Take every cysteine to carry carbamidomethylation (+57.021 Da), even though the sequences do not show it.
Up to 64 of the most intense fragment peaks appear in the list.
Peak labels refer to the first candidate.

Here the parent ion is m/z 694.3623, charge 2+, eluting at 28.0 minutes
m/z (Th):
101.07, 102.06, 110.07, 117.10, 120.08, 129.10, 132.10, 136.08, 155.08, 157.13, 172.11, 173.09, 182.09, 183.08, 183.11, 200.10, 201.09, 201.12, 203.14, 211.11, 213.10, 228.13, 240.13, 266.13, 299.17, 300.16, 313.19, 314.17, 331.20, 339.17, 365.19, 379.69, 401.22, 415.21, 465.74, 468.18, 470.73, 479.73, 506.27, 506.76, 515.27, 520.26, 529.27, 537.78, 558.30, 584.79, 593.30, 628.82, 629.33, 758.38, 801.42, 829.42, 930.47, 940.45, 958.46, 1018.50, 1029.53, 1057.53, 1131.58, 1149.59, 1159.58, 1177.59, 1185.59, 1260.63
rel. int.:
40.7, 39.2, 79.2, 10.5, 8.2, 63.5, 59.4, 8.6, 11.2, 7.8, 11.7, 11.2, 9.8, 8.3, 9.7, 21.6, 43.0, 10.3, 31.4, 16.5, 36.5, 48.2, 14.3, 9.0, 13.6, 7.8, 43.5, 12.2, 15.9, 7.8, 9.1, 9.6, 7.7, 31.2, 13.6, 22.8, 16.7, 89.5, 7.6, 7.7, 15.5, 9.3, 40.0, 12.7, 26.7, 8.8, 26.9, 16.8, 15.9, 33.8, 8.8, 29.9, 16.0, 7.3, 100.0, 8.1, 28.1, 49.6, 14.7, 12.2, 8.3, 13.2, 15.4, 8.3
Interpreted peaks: 132.10 y1 | 203.14 y2 | 331.20 y3 | 558.30 b5 | 758.38 b7 | 379.69 b7(2+) | 829.42 b8 | 415.21 b8(2+) | 958.46 b9 | 479.73 b9(2+) | 1057.53 b10 | 529.27 b10(2+) | 1185.59 b11 | 593.30 b11(2+) | 628.82 b12(2+) | 313.19 y3-H2O | 314.17 y3-NH3 | 940.45 b9-H2O | 470.73 b9-H2O(2+) | 520.26 b10-H2O(2+) | 584.79 b11-NH3(2+) | 801.42 a8 | 930.47 a9 | 1029.53 a10 | 172.11 int. QA-CO | 173.09 int. AE-CO | 183.08 int. AE-H2O | 200.10 int. QA | 201.09 int. AE | 228.13 int. VQ | 299.17 int. VQA | 300.16 int. AEV | 101.07 immonium Q | 102.06 immonium E
Leading candidate: KRASDAEAEVQAL 99%
Modified residues: none
Calculated monoisotopic mass: 1386.7103 Da
Intensity explained: 67%
Cleavages seen: 7 of 12
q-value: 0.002
Observed mass: 1386.710 Da
Specificity: one end was not made by the enzyme
Order not fixed by the main ion series: K1-D5, A6-E7

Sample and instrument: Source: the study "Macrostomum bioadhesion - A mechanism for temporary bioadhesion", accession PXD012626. Species sampled: Macrostomum lignano. Experimental condition: strain: DV1; material: tail tissue; extract: deglycosylated. For digestion, Lys-N was used. Mass spectrometer: Q Exactive. Fragmentation method: HCD.